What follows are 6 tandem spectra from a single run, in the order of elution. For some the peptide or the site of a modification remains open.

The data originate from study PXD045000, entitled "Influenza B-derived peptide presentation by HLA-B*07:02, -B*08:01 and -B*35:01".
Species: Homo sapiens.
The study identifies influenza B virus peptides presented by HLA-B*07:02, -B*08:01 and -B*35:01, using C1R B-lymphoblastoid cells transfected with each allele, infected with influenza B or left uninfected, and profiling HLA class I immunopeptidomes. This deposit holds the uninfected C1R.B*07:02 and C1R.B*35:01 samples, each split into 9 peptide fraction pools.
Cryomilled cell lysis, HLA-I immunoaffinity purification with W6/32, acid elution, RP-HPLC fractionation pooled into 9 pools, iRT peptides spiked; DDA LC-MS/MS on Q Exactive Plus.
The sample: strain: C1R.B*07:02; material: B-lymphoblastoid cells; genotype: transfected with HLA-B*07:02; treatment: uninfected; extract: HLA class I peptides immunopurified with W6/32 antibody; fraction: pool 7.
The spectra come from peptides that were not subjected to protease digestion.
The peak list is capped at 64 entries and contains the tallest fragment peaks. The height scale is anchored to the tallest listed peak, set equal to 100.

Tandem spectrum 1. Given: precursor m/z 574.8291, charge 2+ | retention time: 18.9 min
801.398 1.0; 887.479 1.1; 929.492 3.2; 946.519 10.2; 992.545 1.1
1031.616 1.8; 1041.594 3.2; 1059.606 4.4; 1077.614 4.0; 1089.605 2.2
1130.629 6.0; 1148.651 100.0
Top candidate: RPRGYTSKIA
Assignment confidence: good, 90%
Precursor error: -2.2 ppm
Intensity explained: 90%
Backbone bonds with an ion: 3 of 9
Protein match: Insulin-degrading enzyme (IDE, P14735)
Species: Homo sapiens
Marked peaks:
801.398 1.0 b7-NH3; 887.479 1.1 ?; 929.492 3.2 b8-NH3; 946.519 10.2 b8; 992.545 1.1 y9
1031.616 1.8 a9; 1041.594 3.2 b9-H2O; 1059.606 4.4 b9; 1077.614 4.0 ?; 1089.605 2.2 ?
1130.629 6.0 ?; 1148.651 100.0 p

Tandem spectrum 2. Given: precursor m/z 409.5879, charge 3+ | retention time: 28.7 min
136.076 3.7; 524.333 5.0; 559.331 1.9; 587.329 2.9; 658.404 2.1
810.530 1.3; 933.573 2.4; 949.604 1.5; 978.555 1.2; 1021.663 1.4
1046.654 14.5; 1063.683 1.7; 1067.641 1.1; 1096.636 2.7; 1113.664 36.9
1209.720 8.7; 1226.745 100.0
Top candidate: YPRGLVPRRL
Assignment confidence: good, 90%
Precursor error: +0.9 ppm
Intensity explained: 70%
Backbone bonds with an ion: 3 of 9
Protein match: N-alpha-acetyltransferase 15, NatA auxiliary subunit (NAA15, Q9BXJ9)
Species: Homo sapiens
Marked peaks:
136.076 3.7 immonium Y; 524.333 5.0 y4-NH3; 559.331 1.9 a5; 587.329 2.9 b5; 658.404 2.1 ?
810.530 1.3 y7; 933.573 2.4 ?; 949.604 1.5 y8-NH3; 978.555 1.2 ?; 1021.663 1.4 ?
1046.654 14.5 y9-NH3; 1063.683 1.7 y9; 1067.641 1.1 ?; 1096.636 2.7 ?; 1113.664 36.9 ?
1209.720 8.7 ?; 1226.745 100.0 p

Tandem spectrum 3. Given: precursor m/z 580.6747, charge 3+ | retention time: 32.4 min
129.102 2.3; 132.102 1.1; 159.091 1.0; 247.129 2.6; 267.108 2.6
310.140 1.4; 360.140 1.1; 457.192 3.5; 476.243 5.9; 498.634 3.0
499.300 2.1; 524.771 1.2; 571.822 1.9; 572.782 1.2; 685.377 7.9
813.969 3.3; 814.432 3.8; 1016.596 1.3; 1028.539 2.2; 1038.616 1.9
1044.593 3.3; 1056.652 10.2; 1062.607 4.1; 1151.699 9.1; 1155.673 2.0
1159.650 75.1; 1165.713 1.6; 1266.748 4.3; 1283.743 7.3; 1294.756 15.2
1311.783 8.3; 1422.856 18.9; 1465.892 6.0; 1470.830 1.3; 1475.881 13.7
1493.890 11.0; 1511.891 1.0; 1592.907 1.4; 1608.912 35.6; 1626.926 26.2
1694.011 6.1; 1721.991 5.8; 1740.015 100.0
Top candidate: LRTQVVRLQAEKADL
Assignment confidence: good, 95%
Precursor error: -1.8 ppm
Intensity explained: 57%
Backbone bonds with an ion: 9 of 14
Protein match: Optineurin (OPTN, Q96CV9)
Species: Homo sapiens
Marked peaks:
129.102 2.3 ?; 132.102 1.1 y1; 159.091 1.0 ?; 247.129 2.6 y2; 267.108 2.6 ?
310.140 1.4 ?; 360.140 1.1 ?; 457.192 3.5 ?; 476.243 5.9 ?; 498.634 3.0 ?
499.300 2.1 b4; 524.771 1.2 ?; 571.822 1.9 y10^2+; 572.782 1.2 ?; 685.377 7.9 ?
813.969 3.3 y14^2+; 814.432 3.8 ?; 1016.596 1.3 ?; 1028.539 2.2 ?; 1038.616 1.9 ?
1044.593 3.3 ?; 1056.652 10.2 ?; 1062.607 4.1 ?; 1151.699 9.1 ?; 1155.673 2.0 ?
1159.650 75.1 ?; 1165.713 1.6 b10; 1266.748 4.3 ?; 1283.743 7.3 ?; 1294.756 15.2 b11
1311.783 8.3 ?; 1422.856 18.9 b12; 1465.892 6.0 a13; 1470.830 1.3 y13; 1475.881 13.7 b13-H2O
1493.890 11.0 b13; 1511.891 1.0 ?; 1592.907 1.4 ?; 1608.912 35.6 b14; 1626.926 26.2 y14
1694.011 6.1 ?; 1721.991 5.8 ?; 1740.015 100.0 p

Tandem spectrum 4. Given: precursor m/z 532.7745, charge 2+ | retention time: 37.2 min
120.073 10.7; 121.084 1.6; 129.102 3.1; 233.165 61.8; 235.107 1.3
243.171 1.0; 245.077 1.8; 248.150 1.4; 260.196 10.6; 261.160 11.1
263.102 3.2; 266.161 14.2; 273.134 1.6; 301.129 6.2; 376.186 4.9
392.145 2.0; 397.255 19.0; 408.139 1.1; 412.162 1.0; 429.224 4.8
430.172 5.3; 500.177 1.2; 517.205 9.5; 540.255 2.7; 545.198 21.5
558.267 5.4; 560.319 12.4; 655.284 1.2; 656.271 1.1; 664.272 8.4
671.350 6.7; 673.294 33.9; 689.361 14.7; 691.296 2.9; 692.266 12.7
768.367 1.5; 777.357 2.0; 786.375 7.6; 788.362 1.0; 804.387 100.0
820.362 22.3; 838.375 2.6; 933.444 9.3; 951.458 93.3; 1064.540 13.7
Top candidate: LFDEYHKL
Assignment confidence: firm, 99%
Precursor error: +0.6 ppm
Intensity explained: 78%
Backbone bonds with an ion: 7 of 7
Protein match: Maternal embryonic leucine zipper kinase (MELK, Q14680)
Species: Homo sapiens
Marked peaks:
120.073 10.7 ?; 121.084 1.6 ?; 129.102 3.1 ?; 233.165 61.8 a2; 235.107 1.3 internal FD-CO
243.171 1.0 y2-NH3; 245.077 1.8 internal DE; 248.150 1.4 ?; 260.196 10.6 y2; 261.160 11.1 b2
263.102 3.2 internal FD; 266.161 14.2 internal HK; 273.134 1.6 internal YH-CO; 301.129 6.2 internal YH; 376.186 4.9 b3
392.145 2.0 internal FDE; 397.255 19.0 y3; 408.139 1.1 internal DEY; 412.162 1.0 internal EYH-H2O; 429.224 4.8 internal YHK
430.172 5.3 internal EYH; 500.177 1.2 ?; 517.205 9.5 ?; 540.255 2.7 ?; 545.198 21.5 internal DEYH
558.267 5.4 internal EYHK; 560.319 12.4 y4; 655.284 1.2 ?; 656.271 1.1 ?; 664.272 8.4 ?
671.350 6.7 y5-H2O; 673.294 33.9 ?; 689.361 14.7 y5; 691.296 2.9 ?; 692.266 12.7 ?
768.367 1.5 ?; 777.357 2.0 ?; 786.375 7.6 y6-H2O; 788.362 1.0 ?; 804.387 100.0 y6
820.362 22.3 ?; 838.375 2.6 ?; 933.444 9.3 b7; 951.458 93.3 y7; 1064.540 13.7 p

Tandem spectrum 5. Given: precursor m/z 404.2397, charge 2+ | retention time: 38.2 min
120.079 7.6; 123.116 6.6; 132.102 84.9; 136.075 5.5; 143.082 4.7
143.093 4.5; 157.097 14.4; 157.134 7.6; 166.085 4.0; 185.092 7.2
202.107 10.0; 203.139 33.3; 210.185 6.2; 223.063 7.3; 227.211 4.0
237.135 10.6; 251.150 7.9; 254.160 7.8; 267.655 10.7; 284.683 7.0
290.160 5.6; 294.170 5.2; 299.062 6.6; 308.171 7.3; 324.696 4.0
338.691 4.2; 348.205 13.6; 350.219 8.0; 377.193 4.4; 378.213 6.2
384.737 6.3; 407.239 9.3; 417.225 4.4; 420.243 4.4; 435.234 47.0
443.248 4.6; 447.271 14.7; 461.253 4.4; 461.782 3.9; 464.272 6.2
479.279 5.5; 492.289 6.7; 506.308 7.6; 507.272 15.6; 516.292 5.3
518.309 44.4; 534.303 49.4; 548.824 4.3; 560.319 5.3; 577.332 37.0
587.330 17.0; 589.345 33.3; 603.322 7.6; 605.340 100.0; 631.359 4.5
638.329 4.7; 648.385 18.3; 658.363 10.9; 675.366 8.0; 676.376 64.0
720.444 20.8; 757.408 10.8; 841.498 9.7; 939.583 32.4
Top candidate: SPLHVAAL
Assignment confidence: good, 90%
Precursor error: -0.2 ppm
Intensity explained: 70%
Backbone bonds with an ion: 6 of 7
Protein match: Ankyrin repeat domain-containing protein 27 (ANKRD27, Q96NW4)
Species: Homo sapiens
Marked peaks:
120.079 7.6 ?; 123.116 6.6 ?; 132.102 84.9 y1; 136.075 5.5 ?; 143.082 4.7 internal AA
143.093 4.5 ?; 157.097 14.4 a2; 157.134 7.6 ?; 166.085 4.0 ?; 185.092 7.2 b2
202.107 10.0 ?; 203.139 33.3 y2; 210.185 6.2 ?; 223.063 7.3 ?; 227.211 4.0 ?
237.135 10.6 internal HV; 251.150 7.9 internal LH; 254.160 7.8 ?; 267.655 10.7 b5^2+; 284.683 7.0 ?
290.160 5.6 ?; 294.170 5.2 b6-H2O^2+; 299.062 6.6 ?; 308.171 7.3 internal HVA; 324.696 4.0 ?
338.691 4.2 b7^2+; 348.205 13.6 internal PLH; 350.219 8.0 internal LHV; 377.193 4.4 ?; 378.213 6.2 ?
384.737 6.3 ?; 407.239 9.3 a4; 417.225 4.4 b4-H2O; 420.243 4.4 ?; 435.234 47.0 b4
443.248 4.6 ?; 447.271 14.7 internal PLHV; 461.253 4.4 ?; 461.782 3.9 ?; 464.272 6.2 ?
479.279 5.5 ?; 492.289 6.7 ?; 506.308 7.6 a5; 507.272 15.6 ?; 516.292 5.3 b5-H2O
518.309 44.4 internal PLHVA; 534.303 49.4 b5; 548.824 4.3 ?; 560.319 5.3 ?; 577.332 37.0 ?
587.330 17.0 b6-H2O; 589.345 33.3 internal PLHVAA; 603.322 7.6 ?; 605.340 100.0 b6; 631.359 4.5 ?
638.329 4.7 ?; 648.385 18.3 a7; 658.363 10.9 b7-H2O; 675.366 8.0 ?; 676.376 64.0 b7
720.444 20.8 y7; 757.408 10.8 ?; 841.498 9.7 ?; 939.583 32.4 ?

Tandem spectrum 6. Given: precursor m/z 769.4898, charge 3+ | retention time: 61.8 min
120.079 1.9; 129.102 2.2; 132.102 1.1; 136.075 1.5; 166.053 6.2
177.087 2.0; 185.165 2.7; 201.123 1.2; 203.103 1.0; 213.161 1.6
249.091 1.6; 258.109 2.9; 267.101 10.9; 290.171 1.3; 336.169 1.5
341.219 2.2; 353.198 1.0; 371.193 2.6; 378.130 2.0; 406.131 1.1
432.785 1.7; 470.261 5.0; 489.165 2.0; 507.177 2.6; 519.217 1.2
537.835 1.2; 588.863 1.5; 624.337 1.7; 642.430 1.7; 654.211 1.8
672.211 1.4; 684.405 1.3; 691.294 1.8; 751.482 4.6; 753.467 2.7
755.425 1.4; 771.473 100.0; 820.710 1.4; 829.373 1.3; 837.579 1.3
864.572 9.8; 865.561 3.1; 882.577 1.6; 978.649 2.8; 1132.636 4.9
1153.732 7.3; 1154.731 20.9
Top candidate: no reliable match